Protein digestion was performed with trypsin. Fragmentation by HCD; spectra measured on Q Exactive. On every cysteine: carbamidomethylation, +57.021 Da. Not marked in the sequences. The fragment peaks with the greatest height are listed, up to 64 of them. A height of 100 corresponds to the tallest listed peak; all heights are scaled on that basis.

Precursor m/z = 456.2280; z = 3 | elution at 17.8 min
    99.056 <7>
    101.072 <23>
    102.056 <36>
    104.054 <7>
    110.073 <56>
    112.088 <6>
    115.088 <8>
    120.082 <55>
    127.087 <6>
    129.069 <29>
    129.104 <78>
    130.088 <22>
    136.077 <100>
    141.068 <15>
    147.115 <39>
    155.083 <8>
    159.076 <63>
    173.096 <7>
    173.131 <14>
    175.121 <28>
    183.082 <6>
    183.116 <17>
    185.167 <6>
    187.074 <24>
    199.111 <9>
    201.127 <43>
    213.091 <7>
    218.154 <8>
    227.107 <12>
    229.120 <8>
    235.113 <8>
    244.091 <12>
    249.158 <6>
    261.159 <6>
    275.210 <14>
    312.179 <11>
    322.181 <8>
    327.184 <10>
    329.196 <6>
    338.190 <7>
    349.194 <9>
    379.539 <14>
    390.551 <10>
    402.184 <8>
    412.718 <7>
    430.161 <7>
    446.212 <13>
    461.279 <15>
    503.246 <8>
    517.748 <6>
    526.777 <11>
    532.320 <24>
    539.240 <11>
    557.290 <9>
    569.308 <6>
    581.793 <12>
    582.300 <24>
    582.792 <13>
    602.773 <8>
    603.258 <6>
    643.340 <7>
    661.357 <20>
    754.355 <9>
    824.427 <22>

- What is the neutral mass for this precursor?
  Multiplying (m/z − 1.00728) by 3 gives a neutral mass of 1365.662 Da.

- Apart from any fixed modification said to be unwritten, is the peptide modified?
  The answer is no.

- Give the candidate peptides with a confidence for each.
  DAQDLYEAGEKK (99%)

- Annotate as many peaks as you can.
  y1 = 147.115, y2 = 275.210, y4 = 461.279, y5 = 532.320, y6 = 661.357, y7 = 824.427, y7++ = 412.718, y9++ = 526.777, b2 = 187.074, b4 = 430.161, y1-H2O = 129.104, y1-NH3 = 130.088, y6-H2O = 643.340, y6-H2O++ = 322.181, y10-H2O++ = 581.793, y10-NH3++ = 582.300, a2 = 159.076, Imm-Q = 101.072, Imm-E = 102.056, Imm-Y = 136.077